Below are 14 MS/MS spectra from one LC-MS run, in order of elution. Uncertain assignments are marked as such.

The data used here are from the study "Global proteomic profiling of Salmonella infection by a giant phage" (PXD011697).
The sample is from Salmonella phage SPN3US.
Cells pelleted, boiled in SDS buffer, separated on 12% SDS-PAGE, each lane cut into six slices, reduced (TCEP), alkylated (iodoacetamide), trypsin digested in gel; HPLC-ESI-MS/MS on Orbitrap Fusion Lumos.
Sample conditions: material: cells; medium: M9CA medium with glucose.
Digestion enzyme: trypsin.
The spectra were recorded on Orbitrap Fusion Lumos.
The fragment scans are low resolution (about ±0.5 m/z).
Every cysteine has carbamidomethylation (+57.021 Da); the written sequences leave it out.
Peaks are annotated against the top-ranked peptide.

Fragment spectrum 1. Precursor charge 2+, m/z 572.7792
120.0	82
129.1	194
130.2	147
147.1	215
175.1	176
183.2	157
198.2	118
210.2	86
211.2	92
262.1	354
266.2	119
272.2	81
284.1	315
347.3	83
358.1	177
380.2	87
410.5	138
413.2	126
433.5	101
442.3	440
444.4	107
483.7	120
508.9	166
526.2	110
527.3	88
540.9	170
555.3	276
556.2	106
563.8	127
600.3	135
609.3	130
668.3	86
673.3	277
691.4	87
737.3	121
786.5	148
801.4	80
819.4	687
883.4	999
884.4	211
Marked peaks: y1 147.1, y2 284.1, y3 413.2, y4 526.2, y5 673.3, y6 786.5, y7 883.4, y7++ 442.3, b3 262.1, y1-H2O 129.1, y2-H2O 266.2, precursor-H2O++ 563.8, y7 isotope 884.4
Suggested sequence: GGM[+15.9949]PIM[+15.9949]IEHK (prob. 99%)

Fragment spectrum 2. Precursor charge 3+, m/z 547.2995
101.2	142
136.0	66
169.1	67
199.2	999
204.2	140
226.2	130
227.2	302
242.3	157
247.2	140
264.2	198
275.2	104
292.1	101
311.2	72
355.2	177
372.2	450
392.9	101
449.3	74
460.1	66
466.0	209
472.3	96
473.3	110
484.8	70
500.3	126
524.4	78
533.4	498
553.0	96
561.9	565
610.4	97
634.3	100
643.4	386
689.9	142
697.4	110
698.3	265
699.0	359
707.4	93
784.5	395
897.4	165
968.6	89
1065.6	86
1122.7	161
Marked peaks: y2 204.2, y3 275.2, y4 372.2, y5 473.3, y6 610.4, y7 697.4, y8 784.5, y8++ 392.9, y9 897.4, y9++ 449.3, y10 968.6, y10++ 484.8, y11 1065.6, y11++ 533.4, y12 1122.7, y12++ 561.9, y13++ 643.4, y14++ 707.4, b2 227.2, b3 355.2, y11-H2O++ 524.4, y12-H2O++ 553.0, b4-H2O 500.3, a2 199.2, b9++ or y14+++ 472.3, imm(Y) 136.0
Suggested sequence: LLQYGPALSSHTPAGK (prob. 99%)

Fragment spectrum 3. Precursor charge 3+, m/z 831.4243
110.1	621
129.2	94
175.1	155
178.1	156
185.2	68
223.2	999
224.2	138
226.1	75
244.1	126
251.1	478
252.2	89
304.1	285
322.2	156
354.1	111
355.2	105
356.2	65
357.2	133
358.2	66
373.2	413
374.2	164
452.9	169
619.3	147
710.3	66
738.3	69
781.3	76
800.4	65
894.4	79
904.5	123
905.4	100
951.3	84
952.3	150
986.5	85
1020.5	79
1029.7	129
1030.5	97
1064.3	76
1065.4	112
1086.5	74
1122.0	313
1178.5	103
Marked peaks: y1 175.1, y5 619.3, y7 904.5, y7++ 452.9, y13++ 800.4, y18++ 1029.7, y19++ 1086.5, y20++ 1122.0, y21++ 1178.5, b2 251.1, b3 322.2, b9 894.4, y2-H2O 244.1, y3-H2O 357.2, y18-H2O++ 1020.5, b3-H2O 304.1, a2 223.2, imm(H) 110.1
Suggested sequence: HIALSGGEEHIITDDERPFISR (prob. 90%)

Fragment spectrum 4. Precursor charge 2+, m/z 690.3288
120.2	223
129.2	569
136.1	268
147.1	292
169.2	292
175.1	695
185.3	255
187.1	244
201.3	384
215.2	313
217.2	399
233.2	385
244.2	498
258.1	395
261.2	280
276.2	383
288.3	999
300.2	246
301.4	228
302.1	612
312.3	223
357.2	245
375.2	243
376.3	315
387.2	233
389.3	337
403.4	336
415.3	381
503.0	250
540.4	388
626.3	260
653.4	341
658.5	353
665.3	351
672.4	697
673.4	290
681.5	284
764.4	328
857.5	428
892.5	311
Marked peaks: y1 175.1, y2 288.3, y3 403.4, y4 540.4, y5 653.4, y7 857.5, y8++ 503.0, b2 261.2, b3 376.3, a2 233.2, precursor-H2O++ 681.5
Suggested sequence: M[+15.9949]LDM[+15.9949]GFIHDIR (prob. 99%)

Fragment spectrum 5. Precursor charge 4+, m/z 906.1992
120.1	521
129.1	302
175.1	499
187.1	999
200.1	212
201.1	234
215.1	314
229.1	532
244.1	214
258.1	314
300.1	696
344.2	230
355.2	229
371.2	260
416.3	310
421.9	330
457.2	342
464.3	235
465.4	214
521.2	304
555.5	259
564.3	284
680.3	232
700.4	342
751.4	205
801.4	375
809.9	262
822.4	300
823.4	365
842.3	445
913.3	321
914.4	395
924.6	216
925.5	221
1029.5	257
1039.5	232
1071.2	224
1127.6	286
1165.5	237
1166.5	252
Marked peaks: y1 175.1, y3 416.3, y4++ 258.1, y6 700.4, y7 801.4, y8 914.4, y9 1029.5, y14++ 809.9, y18++ 1071.2, b2 215.1, b11++ 564.3, a2 187.1, b10-NH3 or y27+++ 1039.5, b11 or y19++ 1127.6, imm(F) 120.1
Suggested sequence: DVPGHTSFTNAQLLDIM[+15.9949]M[+15.9949]AQDFQDLTGQVIKR (prob. 90%)

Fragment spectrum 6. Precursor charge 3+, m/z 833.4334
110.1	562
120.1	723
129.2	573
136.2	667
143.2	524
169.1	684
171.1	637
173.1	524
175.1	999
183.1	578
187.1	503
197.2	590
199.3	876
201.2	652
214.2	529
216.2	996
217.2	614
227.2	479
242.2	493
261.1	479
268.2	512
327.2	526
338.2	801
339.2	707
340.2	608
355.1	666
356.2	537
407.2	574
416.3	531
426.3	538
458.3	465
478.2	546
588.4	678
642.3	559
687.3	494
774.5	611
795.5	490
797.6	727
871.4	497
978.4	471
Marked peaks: y1 175.1, y4 416.3, y6 588.4, y7 687.3, y8 774.5, y10 978.4, y17++ 795.5, b6 642.3, imm(F) 120.1
Suggested sequence: ALSEQLPGIPVAGGDDFGSVTAGLAR (prob. 90%)

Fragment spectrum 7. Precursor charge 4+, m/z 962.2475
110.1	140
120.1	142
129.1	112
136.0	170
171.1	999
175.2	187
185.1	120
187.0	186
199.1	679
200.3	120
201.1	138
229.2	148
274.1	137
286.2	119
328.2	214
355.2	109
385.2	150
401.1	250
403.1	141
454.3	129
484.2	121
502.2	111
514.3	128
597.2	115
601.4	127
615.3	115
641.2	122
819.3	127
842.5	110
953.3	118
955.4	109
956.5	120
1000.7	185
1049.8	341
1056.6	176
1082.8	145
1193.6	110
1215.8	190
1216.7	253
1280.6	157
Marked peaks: y1 175.2, y3 401.1, y3++ 201.1, y4 514.3, y5 615.3, y7 842.5, y8 955.4, y9 1056.6, y10 1193.6, y11 1280.6, y21++ 1215.8, y26+++ 1000.7, y28+++ 1082.8, y32+++ 1216.7, b2 199.1, b3 328.2, y2-H2O 286.2, b5-H2O 454.3, a2 171.1, b19++ or y27+++ 1049.8, imm(H) 110.1, imm(F) 120.1
Suggested sequence: VVESGEVFDVFAHPQHAFTQQLVSHTLNLTLPER (prob. 90%)

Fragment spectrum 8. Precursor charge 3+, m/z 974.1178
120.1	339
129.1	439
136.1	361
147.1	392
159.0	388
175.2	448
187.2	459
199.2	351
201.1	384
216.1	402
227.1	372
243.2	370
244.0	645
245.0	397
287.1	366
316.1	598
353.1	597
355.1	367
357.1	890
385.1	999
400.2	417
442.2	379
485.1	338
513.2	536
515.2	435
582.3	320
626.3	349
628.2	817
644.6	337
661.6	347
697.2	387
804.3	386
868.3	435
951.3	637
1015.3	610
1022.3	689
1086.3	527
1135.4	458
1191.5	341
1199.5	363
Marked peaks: y1 175.2, y7 868.3, y8 1015.3, y9 1086.3, y10 1199.5, b2 187.2, b3 316.1, b13++ 697.2, a2 159.0, imm(F) 120.1, imm(Y) 136.1
Suggested sequence: EGEGYTTDENLLASQLLAFCEGM[+15.9949]LSR (prob. 90%)

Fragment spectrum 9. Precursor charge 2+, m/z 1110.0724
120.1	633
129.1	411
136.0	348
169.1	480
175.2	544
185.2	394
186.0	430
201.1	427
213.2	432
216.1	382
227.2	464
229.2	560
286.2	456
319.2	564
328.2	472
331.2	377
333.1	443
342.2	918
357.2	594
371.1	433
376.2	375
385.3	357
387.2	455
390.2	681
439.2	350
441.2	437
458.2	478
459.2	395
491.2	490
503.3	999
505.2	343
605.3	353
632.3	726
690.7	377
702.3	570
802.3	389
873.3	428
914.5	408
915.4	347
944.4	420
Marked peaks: y3 333.1, y4 390.2, y5 503.3, y6 632.3, y8 802.3, y9 873.3, y10 944.4, b10-H2O 914.5, imm(F) 120.1
Suggested sequence: IGFNASTGALDDLAAAVELGGEK (prob. 90%)

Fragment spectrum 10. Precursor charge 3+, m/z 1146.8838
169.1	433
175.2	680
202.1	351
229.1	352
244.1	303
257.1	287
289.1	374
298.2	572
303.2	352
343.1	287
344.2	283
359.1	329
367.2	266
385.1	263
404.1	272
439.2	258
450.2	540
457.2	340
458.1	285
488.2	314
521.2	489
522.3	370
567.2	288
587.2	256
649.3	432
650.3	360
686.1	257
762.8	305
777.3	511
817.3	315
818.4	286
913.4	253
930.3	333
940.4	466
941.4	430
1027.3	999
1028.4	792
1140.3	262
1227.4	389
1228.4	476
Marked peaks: y1 175.2, y2 303.2, y3 450.2, y4 521.2, y5 649.3, y6 777.3, y7 940.4, y8 1027.3, y9 1140.3, y10 1227.4, y13++ 762.8, b3 359.1, b4 488.2, b5 587.2, b7 817.3, b8 930.3, b8-NH3 913.4, y8 isotope 1028.4
Suggested sequence: LMNEVDDLLQQVLDCQPAESLSYQQAFQR (prob. 99%)

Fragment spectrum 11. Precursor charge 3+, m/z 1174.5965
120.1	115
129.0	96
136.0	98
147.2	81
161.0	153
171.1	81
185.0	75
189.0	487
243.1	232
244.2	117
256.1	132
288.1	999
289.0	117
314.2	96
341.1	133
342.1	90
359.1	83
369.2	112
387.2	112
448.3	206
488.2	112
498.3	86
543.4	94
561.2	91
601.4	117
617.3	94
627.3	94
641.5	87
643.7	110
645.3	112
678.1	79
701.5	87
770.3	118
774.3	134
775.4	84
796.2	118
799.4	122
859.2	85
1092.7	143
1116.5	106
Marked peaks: y1 147.2, y4 448.3, y10 1092.7, y13++ 701.5, y15++ 799.4, b2 189.0, b3 288.1, b4 387.2, y1-H2O 129.0, y5-H2O 543.4, b4-H2O 369.2, b4-H2O++ 185.0, a2 161.0, a4 359.1, y2-NH3 or b5++ 243.1, imm(F) 120.1, imm(Y) 136.0
Suggested sequence: GMVVPGTLFEELGFNYIGPVDGHDVM[+15.9949]GLISTLK (prob. 90%)

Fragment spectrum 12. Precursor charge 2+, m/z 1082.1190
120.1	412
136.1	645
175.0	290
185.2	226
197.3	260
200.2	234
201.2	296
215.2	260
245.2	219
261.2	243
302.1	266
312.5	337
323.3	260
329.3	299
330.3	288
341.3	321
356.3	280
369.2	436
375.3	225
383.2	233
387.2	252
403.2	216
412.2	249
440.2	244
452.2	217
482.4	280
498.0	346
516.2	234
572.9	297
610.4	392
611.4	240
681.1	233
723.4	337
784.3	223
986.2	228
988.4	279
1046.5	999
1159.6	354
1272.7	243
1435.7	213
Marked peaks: y1 175.0, y6 610.4, y7 723.4, y10 1046.5, y11 1159.6, y12 1272.7, y13 1435.7, y2-NH3 215.2, a2 185.2, imm(Y) 136.1
Suggested sequence: LVGPM[+15.9949]ITYLLPLLIGYTGGR (prob. 90%)

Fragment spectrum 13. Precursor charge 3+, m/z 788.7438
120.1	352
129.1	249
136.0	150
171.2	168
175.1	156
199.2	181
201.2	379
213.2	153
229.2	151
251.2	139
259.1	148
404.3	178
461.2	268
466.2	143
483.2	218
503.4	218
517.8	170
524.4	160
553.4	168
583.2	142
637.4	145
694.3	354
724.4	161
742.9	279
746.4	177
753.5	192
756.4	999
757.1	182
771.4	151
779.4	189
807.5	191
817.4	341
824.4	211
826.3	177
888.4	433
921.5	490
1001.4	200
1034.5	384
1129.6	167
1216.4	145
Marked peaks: y1 175.1, y4 583.2, y5 746.4, y6 817.4, y7 888.4, y8 1001.4, y10 1129.6, b2 251.2, b7 694.3, b8 807.5, b8++ 404.3, b10 921.5, b10++ 461.2, b11 1034.5, b11++ 517.8, b14-H2O++ 637.4, y15++ or a8 779.4, imm(F) 120.1, imm(Y) 136.0
Suggested sequence: HLADTGVLGGIISGAIAAYM[+15.9949]FNR selected as M+1 (prob. 90%)

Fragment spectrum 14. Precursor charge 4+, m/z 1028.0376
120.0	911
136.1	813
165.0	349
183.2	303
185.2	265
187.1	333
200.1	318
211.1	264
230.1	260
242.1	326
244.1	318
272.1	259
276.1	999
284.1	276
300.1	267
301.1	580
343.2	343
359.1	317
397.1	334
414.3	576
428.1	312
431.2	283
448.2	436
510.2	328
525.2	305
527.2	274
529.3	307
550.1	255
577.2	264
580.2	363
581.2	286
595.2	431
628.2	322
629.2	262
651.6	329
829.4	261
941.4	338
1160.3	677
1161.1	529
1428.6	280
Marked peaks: y21++ 1160.3, b2 276.1, b5 595.2, y2-H2O 242.1, b3-H2O 359.1, b5-H2O 577.2, y4-NH3 or b4-NH3 431.2, y4 or b4 448.2, imm(F) 120.0
Suggested sequence: FQTAFAQLADNLQSALAPILADHHFPAMLTAEQVSTLK (prob. 60%)